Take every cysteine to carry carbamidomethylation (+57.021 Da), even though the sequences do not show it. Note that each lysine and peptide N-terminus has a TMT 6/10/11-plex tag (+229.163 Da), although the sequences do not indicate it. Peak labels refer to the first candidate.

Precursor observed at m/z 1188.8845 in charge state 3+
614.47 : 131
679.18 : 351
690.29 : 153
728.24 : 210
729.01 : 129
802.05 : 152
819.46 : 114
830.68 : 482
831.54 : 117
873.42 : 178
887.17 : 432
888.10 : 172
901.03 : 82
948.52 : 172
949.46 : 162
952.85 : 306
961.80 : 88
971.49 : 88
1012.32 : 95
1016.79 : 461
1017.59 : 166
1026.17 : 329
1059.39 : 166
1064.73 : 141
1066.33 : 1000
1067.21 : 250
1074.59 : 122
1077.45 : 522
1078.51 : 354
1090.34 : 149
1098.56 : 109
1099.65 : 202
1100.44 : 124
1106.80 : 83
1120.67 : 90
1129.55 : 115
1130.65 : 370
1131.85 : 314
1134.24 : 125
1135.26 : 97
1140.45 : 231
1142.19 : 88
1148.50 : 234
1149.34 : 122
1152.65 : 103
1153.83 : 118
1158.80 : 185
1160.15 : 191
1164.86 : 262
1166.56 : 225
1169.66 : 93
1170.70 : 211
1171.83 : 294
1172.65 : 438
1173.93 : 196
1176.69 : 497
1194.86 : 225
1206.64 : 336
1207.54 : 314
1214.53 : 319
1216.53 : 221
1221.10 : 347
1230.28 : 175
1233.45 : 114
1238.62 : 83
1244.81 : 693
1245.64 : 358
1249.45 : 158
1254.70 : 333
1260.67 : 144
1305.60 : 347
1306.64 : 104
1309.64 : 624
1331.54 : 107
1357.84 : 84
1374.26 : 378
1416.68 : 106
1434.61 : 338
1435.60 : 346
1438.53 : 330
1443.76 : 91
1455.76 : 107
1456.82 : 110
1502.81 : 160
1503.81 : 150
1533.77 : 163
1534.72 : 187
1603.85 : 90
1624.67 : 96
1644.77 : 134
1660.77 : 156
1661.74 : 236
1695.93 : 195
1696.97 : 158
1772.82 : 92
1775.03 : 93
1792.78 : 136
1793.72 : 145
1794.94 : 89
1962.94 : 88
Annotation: 690.29 y6; 819.46 y7; 948.52 y8; 1077.45 y9; 1176.69 y10; 1305.60 y11; 1434.61 y12; 1533.77 y13; 1661.74 y14; 1792.78 y15; 1962.94 y17; 1169.66 y20^2; 1233.45 y22^2; 1099.65 b7; 1170.70 b8; 614.47 b9^2; 679.18 b10^2; 1455.76 b11; 802.05 b12^2; 830.68 b13^2; 1772.82 b14; 887.17 b14^2; 952.85 b15^2; 1016.79 b16^2; 1066.33 b17^2; 1130.65 b18^2; 1244.81 b20^2; 1309.64 b21^2; 1438.53 b23^2; 1502.81 b24^2; 1624.67 b26^2; 1695.93 b28^2; 1059.39 y9-18; 1416.68 y12-18; 1152.65 b8-18; 1078.51 y9 13C; 1306.64 y11 13C; 1435.60 y12 13C; 1456.82 b11 13C; 1534.72 y13 13C; 1793.72 y15 13C
Shortlist:
#1 LEHEVFDAGEVFGIMQVEEVEEEEDEAAR (0.99)
Modifications: only the fixed ones
Theoretical neutral mass: 3563.6453 Da
Precursor mass error: -3.8 ppm
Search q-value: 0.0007
Source protein: Tubulin--tyrosine ligase-like protein 12 (TTLL12, Q14166)
Observed mass: 3563.632 Da
Stretches of unproven order: L1-D7, D25-E26

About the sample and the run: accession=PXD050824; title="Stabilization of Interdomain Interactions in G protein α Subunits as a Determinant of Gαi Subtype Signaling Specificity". Sample organism: Homo sapiens. Peptides were produced with trypsin as the protease. The peptide ions were fragmented by CID; the mass spectrometer was Orbitrap Fusion. The fragment scans are low resolution (about ±0.5 m/z).